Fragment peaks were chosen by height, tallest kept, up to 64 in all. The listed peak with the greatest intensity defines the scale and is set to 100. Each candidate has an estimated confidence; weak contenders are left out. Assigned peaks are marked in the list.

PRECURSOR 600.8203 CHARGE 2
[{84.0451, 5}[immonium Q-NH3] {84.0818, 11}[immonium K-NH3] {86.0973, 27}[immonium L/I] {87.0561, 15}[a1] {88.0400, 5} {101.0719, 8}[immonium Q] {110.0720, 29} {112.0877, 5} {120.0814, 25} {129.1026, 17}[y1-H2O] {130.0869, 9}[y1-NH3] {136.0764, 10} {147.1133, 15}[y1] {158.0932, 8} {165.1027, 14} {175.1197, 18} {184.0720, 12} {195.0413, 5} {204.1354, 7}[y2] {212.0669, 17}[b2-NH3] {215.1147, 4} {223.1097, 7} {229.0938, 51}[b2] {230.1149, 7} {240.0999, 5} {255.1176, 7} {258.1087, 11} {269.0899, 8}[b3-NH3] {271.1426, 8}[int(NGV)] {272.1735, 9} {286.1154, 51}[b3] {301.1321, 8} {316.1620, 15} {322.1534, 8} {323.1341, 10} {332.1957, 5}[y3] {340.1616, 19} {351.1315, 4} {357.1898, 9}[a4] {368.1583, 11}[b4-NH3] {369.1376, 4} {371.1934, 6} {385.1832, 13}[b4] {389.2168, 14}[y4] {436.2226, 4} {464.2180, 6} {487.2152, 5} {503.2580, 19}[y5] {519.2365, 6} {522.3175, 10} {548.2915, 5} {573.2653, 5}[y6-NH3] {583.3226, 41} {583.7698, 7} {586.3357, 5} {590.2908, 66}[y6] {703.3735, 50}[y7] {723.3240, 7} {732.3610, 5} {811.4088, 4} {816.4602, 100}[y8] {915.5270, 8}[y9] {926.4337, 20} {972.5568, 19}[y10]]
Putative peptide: NNGVLISNGQGK 99%
Modifications: none
Monoisotopic mass: 1199.6258 Da
Bond coverage: 10 of 11
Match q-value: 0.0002
Order not shown by the fragments: none

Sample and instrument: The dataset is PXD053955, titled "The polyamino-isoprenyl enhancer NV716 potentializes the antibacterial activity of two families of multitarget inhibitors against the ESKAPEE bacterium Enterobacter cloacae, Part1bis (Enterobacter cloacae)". Sample: Enterobacter cloacae. Experimental condition: strain: ATCC 23355; material: cell lysate; extract: streptavidin enrichment of click-labelled proteins. Digestion: trypsin. The spectra were recorded on Q Exactive Plus. Charge deconvolution was applied to those fragments whose charge was readable.